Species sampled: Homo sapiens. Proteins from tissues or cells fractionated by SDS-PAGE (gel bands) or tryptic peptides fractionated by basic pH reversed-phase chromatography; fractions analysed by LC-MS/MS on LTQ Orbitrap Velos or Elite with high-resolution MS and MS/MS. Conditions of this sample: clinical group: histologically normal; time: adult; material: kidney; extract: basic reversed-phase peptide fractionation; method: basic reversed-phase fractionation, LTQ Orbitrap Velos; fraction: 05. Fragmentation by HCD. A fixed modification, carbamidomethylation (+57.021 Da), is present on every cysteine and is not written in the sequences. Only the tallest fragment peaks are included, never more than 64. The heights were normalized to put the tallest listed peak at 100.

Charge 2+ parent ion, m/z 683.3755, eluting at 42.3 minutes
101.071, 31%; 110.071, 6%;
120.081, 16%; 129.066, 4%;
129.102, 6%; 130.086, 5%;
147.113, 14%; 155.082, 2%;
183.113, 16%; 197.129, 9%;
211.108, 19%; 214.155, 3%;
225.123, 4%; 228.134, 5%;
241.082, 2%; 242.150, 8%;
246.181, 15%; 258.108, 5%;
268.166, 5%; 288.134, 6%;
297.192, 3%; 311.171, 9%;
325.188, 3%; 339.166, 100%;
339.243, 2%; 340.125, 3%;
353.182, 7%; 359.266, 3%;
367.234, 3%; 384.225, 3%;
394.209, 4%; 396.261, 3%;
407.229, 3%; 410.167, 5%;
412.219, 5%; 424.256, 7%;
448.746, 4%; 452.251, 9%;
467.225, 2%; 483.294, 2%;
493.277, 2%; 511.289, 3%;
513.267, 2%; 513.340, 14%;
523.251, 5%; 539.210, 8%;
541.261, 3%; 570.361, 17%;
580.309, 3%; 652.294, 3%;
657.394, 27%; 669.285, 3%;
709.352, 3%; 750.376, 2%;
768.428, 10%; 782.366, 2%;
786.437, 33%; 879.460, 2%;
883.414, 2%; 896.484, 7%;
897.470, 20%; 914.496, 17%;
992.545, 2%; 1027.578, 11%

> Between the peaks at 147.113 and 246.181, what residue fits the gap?
The distance between the peaks is 99.068, which fits the residue mass of valine (V), 99.068.

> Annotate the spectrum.
b3 = 339.17, y8 = 786.44, Imm-Q = 101.07, y7 = 657.39, y9-NH3 = 897.47, b2 = 211.11, y9 = 914.50, y6 = 570.36, a2 = 183.11, y2 = 246.18, y5 = 513.34, y1 = 147.11, y10 = 1027.58, y8-H2O = 768.43, b4 = 452.25, a3 = 311.17, int(QL) = 242.15, a4 = 424.26, y9-H2O = 896.48, y1-H2O = 129.10, y1-NH3 = 130.09, int(QE) = 258.11, int(VQ) = 228.13, int(PGL) = 268.17, y9-H2O(2+) = 448.75, b6 = 709.35, int(PGLV) = 367.23, y3 = 359.27, b5 = 580.31, int(QL-CO) = 214.16, int(GPGL) = 325.19, int(GP) = 155.08

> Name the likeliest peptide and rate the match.
(pyro)-QVQLQESGPGLVK, high, 99%

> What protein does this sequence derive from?
Immunoglobulin heavy variable 4-4 (IGHV4-4, A0A075B6R2), residues 20 to 32 (not unique: other genes encoding it, 6).

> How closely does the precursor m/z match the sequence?
Against the calculated m/z of 683.3723, the error is +4.7 ppm.

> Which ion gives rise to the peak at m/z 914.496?
It is y9 at m/z 914.496: the last 9 residues (QESGPGLVK), charge 1+.